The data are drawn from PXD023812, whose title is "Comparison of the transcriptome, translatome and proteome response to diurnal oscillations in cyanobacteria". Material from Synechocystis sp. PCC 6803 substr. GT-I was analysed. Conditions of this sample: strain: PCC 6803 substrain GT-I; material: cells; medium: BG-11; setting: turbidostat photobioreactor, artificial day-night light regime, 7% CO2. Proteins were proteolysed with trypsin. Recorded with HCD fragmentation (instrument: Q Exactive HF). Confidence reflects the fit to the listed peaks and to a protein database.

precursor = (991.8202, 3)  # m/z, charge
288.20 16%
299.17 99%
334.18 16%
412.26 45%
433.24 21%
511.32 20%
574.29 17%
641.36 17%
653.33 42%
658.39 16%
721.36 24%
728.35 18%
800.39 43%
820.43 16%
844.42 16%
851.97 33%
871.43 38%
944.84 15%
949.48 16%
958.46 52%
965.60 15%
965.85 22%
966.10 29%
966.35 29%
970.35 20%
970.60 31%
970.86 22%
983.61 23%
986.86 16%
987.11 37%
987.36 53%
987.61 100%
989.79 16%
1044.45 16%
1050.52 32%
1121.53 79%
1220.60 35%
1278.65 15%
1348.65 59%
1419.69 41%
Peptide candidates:
* NAIIVDESADLDQAVAGAVYSAFGYTGQK, 90%
Molecular formula: C131H201N33O46 | Precursor error: -0.5 ppm | Matched intensity: 47% | Bonds covered: 12 of 28 | Protein match: L-glutamate gamma-semialdehyde dehydrogenase (putA, P74275) | Position in protein: 754-782 | Species: Synechocystis sp. | Neutral mass: 2972.439 Da | Residues the ladder does not order: N1-I3, D6-V15, G17-A18, G24-Y25, T26-K29
Fragment matches: 299.17 is b3; 334.18 is internal-AVY; 412.26 is b4; 433.24 is y4; 511.32 is b5; 653.33 is y6; 800.39 is y7; 871.43 is y8; 958.46 is y9; 1121.53 is y10; 1220.60 is y11; 1348.65 is y13; 1419.69 is y14